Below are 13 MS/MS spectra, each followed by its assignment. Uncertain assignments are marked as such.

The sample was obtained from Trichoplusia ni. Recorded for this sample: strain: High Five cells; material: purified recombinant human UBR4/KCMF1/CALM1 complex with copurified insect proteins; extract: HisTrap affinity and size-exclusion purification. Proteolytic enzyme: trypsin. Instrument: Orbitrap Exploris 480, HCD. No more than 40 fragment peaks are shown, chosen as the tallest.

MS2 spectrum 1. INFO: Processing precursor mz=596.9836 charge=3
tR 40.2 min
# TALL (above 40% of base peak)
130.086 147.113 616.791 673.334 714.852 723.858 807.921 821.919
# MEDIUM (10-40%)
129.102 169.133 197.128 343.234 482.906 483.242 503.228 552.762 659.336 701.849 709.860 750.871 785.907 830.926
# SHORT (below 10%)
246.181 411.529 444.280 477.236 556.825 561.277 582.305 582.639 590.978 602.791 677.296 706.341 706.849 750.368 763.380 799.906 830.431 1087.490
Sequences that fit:
1. [+57.0215]-GNRYEGRDVQITPVK (0.45)
2. GNRYE[+57.0215]GRDVQITPVK (0.15)
3. another sequence or form (0.40)
The fragments leave the site open.
Matched peaks (top candidate): y1-H2O 129.10; y1-NH3 130.09; y1 147.11; int. PV-CO 169.13; int. PV 197.13; y2 246.18; y3 343.23; y4 444.28; b8 2+ 503.23; b9 2+ 552.76; y10 2+ 556.83; precursor-H2O 3+ 590.98; b10 2+ 616.79; b11 2+ 673.33; b5 677.30; b12-H2O 2+ 714.85; b12 2+ 723.86; b13-H2O 2+ 763.38; b14 2+ 821.92; b9-NH3 1087.49

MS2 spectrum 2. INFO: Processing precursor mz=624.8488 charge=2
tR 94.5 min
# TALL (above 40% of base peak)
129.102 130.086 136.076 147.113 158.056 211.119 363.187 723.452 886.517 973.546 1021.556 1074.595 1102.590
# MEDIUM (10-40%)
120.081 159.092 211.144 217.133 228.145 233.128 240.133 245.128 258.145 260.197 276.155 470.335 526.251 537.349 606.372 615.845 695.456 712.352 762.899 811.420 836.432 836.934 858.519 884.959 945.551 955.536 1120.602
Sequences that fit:
1. ARPLVSVYSEK (0.99)
Mods: none
Precursor error: -3.5 ppm
Matched peaks: y1-H2O 129.10; y1-NH3 130.09; Y immonium 136.08; y1 147.11; b2-NH3 211.12; int. PL 211.14; b2 228.15; y2-H2O 258.15; y2 276.16; y3 363.19; y4 526.25; b5 537.35; b6-H2O 606.37; precursor-H2O 2+ 615.85; a7 695.46; y6 712.35; b7 723.45; y7 811.42; a8 858.52; b8 886.52; a9 945.55; b9-H2O 955.54; b9 973.55; y9 1021.56; a10 1074.60; b10 1102.59

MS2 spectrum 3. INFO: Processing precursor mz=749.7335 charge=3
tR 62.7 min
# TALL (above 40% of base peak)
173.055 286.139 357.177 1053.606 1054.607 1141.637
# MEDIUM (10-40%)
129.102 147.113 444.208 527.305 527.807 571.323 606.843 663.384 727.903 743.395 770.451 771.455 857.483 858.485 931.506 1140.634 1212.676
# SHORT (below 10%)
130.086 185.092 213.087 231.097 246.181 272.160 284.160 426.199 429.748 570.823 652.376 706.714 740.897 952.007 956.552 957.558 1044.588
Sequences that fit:
1. ETIEDKQETKIEQVTEVVK as its M+1 isotope (0.90)
Mods: none
Matched peaks: y1-H2O 129.10; y1-NH3 130.09; y1 147.11; b2-H2O 213.09; b2 231.10; y2 246.18; precursor-H2O 3+ 743.40; y8 931.51; y16 2+ 952.01; y9 1044.59

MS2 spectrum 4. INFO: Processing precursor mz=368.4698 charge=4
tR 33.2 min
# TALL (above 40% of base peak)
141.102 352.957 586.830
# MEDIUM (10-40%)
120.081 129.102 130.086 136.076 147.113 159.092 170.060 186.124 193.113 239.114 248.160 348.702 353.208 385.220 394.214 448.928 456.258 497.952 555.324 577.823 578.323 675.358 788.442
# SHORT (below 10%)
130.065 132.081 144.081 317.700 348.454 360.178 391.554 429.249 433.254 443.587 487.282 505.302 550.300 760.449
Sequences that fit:
1. [+57.0215]-KIYRIGQGIHTK (0.70)
2. K[+57.0215]IYRIGQGIHTK (0.15)
The fragments leave the site open.
Matched peaks (top candidate): y1-H2O 129.10; y1-NH3 130.09; Y immonium 136.08; b2-H2O 2+ 141.10; y1 147.11; b1 186.12; y3 2+ 193.11; int. HT 239.11; y2 248.16; y3 385.22; y10 3+ 391.55; y11 3+ 429.25; int. IYR 433.25; b8 2+ 487.28; y9 2+ 505.30; y5 555.32; y10-H2O 2+ 577.82; y10-H2O 2+ isotope 578.32; y10 2+ 586.83

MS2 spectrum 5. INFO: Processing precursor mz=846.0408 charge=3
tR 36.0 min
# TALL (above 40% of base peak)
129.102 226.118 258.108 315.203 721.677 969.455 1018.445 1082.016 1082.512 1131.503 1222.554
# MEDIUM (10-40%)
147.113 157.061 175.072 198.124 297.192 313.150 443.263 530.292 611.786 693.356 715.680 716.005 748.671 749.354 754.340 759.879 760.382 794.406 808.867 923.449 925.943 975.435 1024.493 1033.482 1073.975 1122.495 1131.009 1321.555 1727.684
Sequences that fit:
1. SSTPQSSASSPAKS[+79.9663]ETETYSGAPAK (0.90)
Mods: phosphorylation on S14
Precursor error: -0.3 ppm
Matched peaks: y1-H2O 129.10; y1 147.11; b2-H2O 157.06; b2 175.07; int. PQ-CO 198.12; int. PQ 226.12; b3-H2O 258.11; y3-H2O 297.19; int. PQS 313.15; y3 315.20; y5 443.26; y6 530.29; y12-H3PO4 2+ 611.79; y7 693.36; y22 3+ 754.34; y15-H3PO4 2+ 759.88; y15-H3PO4 2+ isotope 760.38; y8 794.41; y15 2+ 808.87; y9 923.45; y19-H3PO4 2+ 925.94; y20-H3PO4 2+ 969.46; y20 2+ 1018.45; y10 1024.49; y21-H3PO4 2+ 1033.48; y21-NH3 2+ 1073.98; y22-H3PO4 2+ 1082.02; y22-H3PO4 2+ isotope 1082.51; y22-NH3 2+ 1122.50; y22 2+ 1131.01; y12-H3PO4 1222.55

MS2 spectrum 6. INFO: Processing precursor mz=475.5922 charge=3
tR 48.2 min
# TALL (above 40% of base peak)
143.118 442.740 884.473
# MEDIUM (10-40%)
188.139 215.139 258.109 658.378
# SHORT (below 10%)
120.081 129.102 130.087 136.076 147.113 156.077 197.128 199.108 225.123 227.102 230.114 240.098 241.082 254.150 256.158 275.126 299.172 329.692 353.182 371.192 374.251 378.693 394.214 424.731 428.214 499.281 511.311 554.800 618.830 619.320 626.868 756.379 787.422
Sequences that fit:
1. [+57.0215]-LQEIPEFHARK (0.75)
2. another sequence or form (0.25)
Matched peaks: F immonium 120.08; y1-H2O 129.10; y1-NH3 130.09; a1 143.12; y1 147.11; int. PE-CO 199.11; int. PE 227.10; int. QE-CO 230.11; int. QE-H2O 240.10; y4 2+ 256.16; int. QE 258.11; b2 299.17; y5 2+ 329.69; int. QEI-H2O 353.18; int. QEI 371.19; y3 374.25; y6 2+ 394.21; b3 428.21; y7 2+ 442.74; y8 2+ 499.28; y4 511.31; y9-H2O 2+ 554.80; y10-H2O 2+ 618.83; y10-NH3 2+ 619.32; y5 658.38; y6 787.42; y7 884.47

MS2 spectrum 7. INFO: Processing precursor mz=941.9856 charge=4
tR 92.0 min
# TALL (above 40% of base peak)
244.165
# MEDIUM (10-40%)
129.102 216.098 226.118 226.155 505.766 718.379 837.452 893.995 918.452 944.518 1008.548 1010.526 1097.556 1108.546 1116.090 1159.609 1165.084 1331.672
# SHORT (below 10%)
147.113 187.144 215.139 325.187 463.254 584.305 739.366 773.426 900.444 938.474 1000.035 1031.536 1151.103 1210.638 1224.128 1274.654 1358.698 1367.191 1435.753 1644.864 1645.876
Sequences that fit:
1. HPALQHLQPLGWMHTQPNELPQLSPQDITTHAK as its M+1 isotope (0.90)
Mods: none
Matched peaks: y1-H2O 129.10; y1 147.11; b8 2+ 463.25; y9 2+ 505.77; y13 2+ 718.38; b19 3+ 739.37; b16 2+ 938.47; y9 1010.53; y10 1097.56; b19 2+ 1108.55; b20 2+ 1165.08; y11 1210.64; y13 1435.75

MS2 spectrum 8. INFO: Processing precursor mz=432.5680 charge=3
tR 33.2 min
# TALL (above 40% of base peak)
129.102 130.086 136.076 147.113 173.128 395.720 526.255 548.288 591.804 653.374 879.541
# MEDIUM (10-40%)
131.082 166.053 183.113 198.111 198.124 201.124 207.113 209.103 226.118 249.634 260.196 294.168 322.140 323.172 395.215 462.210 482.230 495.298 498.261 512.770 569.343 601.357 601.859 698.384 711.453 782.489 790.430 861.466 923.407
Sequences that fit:
1. LSAYAHHQQLK (0.99)
Mods: none
Precursor error: +3.0 ppm
Matched peaks: y1-H2O 129.10; y1-NH3 130.09; Y immonium 136.08; y1 147.11; a2 173.13; b2-H2O 183.11; b2 201.12; int. AH 209.10; y2 260.20; int. SAY 322.14; y6 2+ 395.72; y8 2+ 512.77; y9 2+ 548.29; y10 2+ 591.80; y5 653.37; y6 790.43; y7 861.47

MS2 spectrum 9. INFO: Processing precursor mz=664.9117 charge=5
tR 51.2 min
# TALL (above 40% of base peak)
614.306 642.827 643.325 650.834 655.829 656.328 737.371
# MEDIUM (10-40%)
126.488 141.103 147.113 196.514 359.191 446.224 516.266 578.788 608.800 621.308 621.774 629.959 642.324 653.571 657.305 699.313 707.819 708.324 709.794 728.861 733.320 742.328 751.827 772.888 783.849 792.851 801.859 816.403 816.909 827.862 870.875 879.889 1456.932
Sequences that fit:
1. [+57.0215]-KQDDDITMHTATSTSSAGSLNGNTRDLSPDK (0.20)
2. KQDDDITMH[+57.0215]TATSTSSAGSLNGNTRDLSPDK (0.10)
3. another sequence or form (0.70)
The fragments leave the site open.
Matched peaks (top candidate): y1 147.11; y3 359.19; y4 446.22; y11 2+ 608.80; b10 2+ 621.77; y6-H2O 656.33; b12 2+ 707.82; b12 2+ isotope 708.32; y14-NH3 2+ 728.86; y14 2+ 737.37; b13-H2O 2+ 742.33; y15 2+ 772.89; b14-H2O 2+ 792.85; b14 2+ 801.86; y16 2+ 816.40; y16 2+ isotope 816.91; b16-H2O 2+ 879.89

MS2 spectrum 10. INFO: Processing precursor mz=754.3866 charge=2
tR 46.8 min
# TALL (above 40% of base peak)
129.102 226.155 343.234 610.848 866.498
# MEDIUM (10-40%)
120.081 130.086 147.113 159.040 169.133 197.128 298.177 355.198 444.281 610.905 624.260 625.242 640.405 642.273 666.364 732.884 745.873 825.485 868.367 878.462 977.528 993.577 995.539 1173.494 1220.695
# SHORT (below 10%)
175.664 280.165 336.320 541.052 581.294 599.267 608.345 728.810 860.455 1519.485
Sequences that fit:
1. [+43.0058]-DEPKEPEPVTPVK (0.90)
Mods: carbamylation on the N-terminus
Precursor error: +1.4 ppm
Matched peaks: y1-H2O 129.10; y1-NH3 130.09; y1 147.11; b1 159.04; int. PV-CO 169.13; int. PV 197.13; int. PK 226.16; int. PVT-H2O 280.17; int. PVT 298.18; y3 343.23; int. EPK 355.20; y4 444.28; int. PKEPE 581.29; y11 2+ 610.85; b5-H2O 624.26; b5-NH3 625.24; y6 640.41; b5 642.27; y12-H2O 2+ 666.36; precursor-NH3 2+ 745.87; y8 866.50; b7 868.37; y9-H2O 977.53; y9 995.54; y11 1220.70

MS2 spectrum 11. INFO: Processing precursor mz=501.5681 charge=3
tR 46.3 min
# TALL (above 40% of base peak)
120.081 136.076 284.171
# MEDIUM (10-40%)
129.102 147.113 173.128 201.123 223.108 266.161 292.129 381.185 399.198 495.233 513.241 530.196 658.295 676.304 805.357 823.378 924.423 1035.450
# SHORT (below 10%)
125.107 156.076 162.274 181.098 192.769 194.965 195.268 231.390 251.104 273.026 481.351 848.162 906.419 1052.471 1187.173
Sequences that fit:
1. LSSYQTFYNN[+0.9840]HK (0.90)
2. LSSYQTFYN[+0.9840]NHK (0.05)
The fragments leave the site open.
Mods: deamidation on N10
Precursor error: -0.9 ppm
Matched peaks (top candidate): F immonium 120.08; y1-H2O 129.10; Y immonium 136.08; y1 147.11; a2 173.13; b2 201.12; int. SY-CO 223.11; int. SY 251.10; y2-H2O 266.16; y2 284.17; int. YQ 292.13; y3-H2O 381.19; y3 399.20; y4-H2O 495.23; y4 513.24; int. YNN[+0.9840]H 530.20; y5 676.30; y6 823.38; y7-H2O 906.42; y7 924.42; y8-NH3 1035.45; y8 1052.47

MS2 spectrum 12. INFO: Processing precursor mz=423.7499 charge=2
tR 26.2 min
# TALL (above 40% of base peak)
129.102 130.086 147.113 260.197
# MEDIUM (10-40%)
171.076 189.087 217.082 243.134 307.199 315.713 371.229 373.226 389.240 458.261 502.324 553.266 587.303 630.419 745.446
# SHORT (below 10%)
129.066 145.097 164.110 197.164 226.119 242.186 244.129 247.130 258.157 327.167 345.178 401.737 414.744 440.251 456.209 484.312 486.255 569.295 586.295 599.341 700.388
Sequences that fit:
1. TDKIEIK (0.90)
Mods: none
Precursor error: -0.7 ppm
Matched peaks: y1-H2O 129.10; y1-NH3 130.09; y1 147.11; a2 189.09; b2 217.08; y2-H2O 242.19; int. IE 243.13; int. DK 244.13; y2 260.20; y5-NH3 2+ 307.20; y5 2+ 315.71; b3-H2O 327.17; b3 345.18; y3-H2O 371.23; y6 2+ 373.23; y3 389.24; precursor-H2O 2+ 414.74; b4-H2O 440.25; b4 458.26; y4-H2O 484.31; int. DKIE 486.26; y4 502.32; b5-H2O 569.30; b5 587.30; y5 630.42; b6 700.39; y6 745.45

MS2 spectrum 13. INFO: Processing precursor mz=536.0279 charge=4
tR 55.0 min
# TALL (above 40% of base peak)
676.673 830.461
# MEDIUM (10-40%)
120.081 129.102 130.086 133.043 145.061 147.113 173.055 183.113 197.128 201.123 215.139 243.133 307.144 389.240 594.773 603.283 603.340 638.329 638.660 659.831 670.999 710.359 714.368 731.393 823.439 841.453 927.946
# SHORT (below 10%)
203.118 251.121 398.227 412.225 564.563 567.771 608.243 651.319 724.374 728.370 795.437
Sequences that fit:
1. LDT[-18.0106]QRGAVLANELRNNSC[+57.0215]K (0.20)
2. LD[-18.0106]TQRGAVLANELRNNSC[+57.0215]K (0.15)
3. another sequence or form (0.65)
The fragments leave the site open.
Matched peaks (top candidate): y1-H2O 129.10; y1-NH3 130.09; C(cam) immonium 133.04; y1 147.11; a2 201.12; y2 307.14; b8 2+ 412.23; y9 2+ 567.77; y10-NH3 2+ 594.77; y10 2+ 603.28; y17 3+ 638.33; y17 3+ isotope 638.66; y11-NH3 2+ 651.32; y11 2+ 659.83; y18 3+ 676.67; precursor 3+ 714.37; b7 724.37; b8 823.44